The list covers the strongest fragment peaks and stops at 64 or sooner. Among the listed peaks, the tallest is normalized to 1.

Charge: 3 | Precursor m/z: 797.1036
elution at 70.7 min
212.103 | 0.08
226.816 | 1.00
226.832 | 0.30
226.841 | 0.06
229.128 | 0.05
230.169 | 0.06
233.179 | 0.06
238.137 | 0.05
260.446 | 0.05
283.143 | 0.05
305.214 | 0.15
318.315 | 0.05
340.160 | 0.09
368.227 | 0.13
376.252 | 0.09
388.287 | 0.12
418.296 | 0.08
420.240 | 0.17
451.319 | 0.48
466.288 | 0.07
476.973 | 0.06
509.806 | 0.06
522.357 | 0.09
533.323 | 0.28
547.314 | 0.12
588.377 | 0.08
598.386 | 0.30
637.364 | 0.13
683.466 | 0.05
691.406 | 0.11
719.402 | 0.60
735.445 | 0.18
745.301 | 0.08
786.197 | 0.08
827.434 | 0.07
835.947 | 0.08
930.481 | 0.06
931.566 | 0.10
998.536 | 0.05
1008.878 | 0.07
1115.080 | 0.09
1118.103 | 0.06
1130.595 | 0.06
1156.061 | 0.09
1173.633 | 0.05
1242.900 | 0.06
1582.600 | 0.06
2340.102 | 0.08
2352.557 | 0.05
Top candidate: (+304.21)-DLWPNQAQNSPVHFK(+304.21)
Confidence: almost certain
Elemental formula: C97[13C]14H167N25[15N]4O29 | Precursor mass error: +2.3 ppm | Share of listed intensity explained: 46% | Precursor neutral mass: 2388.289 Da | Order not fixed by the main ion series: P4-N9, P11-V12
Fragment matches:
m/z 451.319: y_1 +K(+304.21)
m/z 598.386: y_2 +F
m/z 735.445: y_3 +H
m/z 368.227: y_3(2+)
m/z 931.566: y_5 +PV
m/z 466.288: y_5(2+)
m/z 509.806: y_6(2+) +S
m/z 835.947: y_12(2+)
m/z 420.240: b_1 +(+304.21)-D
m/z 533.323: b_2 +L
m/z 719.402: b_3 +W
m/z 827.434: y_12-NH3(2+)
m/z 691.406: a_3
m/z 212.103: internal-PN
m/z 340.160: internal-PNQ
m/z 305.214: intact tag

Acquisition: The sample was sourced from Bdellovibrio bacteriovorus HD100. Conditions of this sample: strain: HD100 and K-12 MG1655; material: cell pellet; genotype: wild type; medium: Ca/HEPES buffer. The sample was digested using trypsin. The experiment used Orbitrap Fusion Lumos as its mass spectrometer.